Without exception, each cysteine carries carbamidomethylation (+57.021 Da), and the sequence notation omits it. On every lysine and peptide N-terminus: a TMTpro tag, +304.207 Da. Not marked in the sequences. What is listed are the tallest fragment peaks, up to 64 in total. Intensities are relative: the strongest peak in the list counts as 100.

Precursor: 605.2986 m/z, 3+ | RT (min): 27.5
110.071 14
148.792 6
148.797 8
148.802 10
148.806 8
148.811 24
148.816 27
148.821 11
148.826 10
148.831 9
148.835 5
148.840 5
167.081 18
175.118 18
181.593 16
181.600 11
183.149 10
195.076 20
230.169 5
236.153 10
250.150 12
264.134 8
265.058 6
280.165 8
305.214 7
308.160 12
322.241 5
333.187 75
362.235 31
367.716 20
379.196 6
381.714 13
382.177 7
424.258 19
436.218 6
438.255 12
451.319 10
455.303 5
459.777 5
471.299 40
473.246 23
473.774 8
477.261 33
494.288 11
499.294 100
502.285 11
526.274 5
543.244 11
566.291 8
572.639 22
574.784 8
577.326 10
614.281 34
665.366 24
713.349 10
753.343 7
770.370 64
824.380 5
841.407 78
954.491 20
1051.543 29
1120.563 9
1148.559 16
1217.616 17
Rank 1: GHPS(ph)PLAGVAACHR
Match confidence: 99%
Modified residues: phosphorylation on S4 | Chemical formula: C68[13C]7H122N23[15N]2O23PS | Monoisotopic mass: 1812.8779 Da | Precursor error: -2.2 ppm | Cleavages seen: 10 of 13 | Source protein: Anion exchange protein (Slc4a3, Q9ERP4) | Position in protein: 62-75 | Protein's organism: Mus musculus
Annotated peaks: {"499.294": "b2", "841.407": "y8", "333.187": "b4-H3PO4^2", "770.370": "y7", "471.299": "a2", "614.281": "y5", "362.235": "b1", "1051.543": "y10", "665.366": "b4-H3PO4", "572.639": "prec-H3PO4^3", "954.491": "y9", "175.118": "y1", "1217.616": "y12-H3PO4", "110.071": "Imm-H", "381.714": "b5-H3PO4^2", "250.150": "b2^2", "438.255": "b6-H3PO4^2", "502.285": "b8-H3PO4^2", "543.244": "y4", "713.349": "y6", "1120.563": "y11-H3PO4", "473.774": "b7-H3PO4^2", "382.177": "b4^2", "753.343": "y7-NH3", "305.214": "cleaved tag", "265.058": "internal PS(ph)", "526.274": "y10^2", "824.380": "y8-NH3"}

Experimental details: The sample analysed here came from Mus musculus. Recorded for this sample: strain: Collaborative Cross strains (mixed in multiplex); material: heart; treatment: fasted 6 hours; extract: Fe-NTA phosphopeptide enrichment; multiplexed samples: male and female mice of 58 Collaborative Cross strains plus pooled reference. The peptides result from digestion with trypsin. The method of fragmentation was HCD.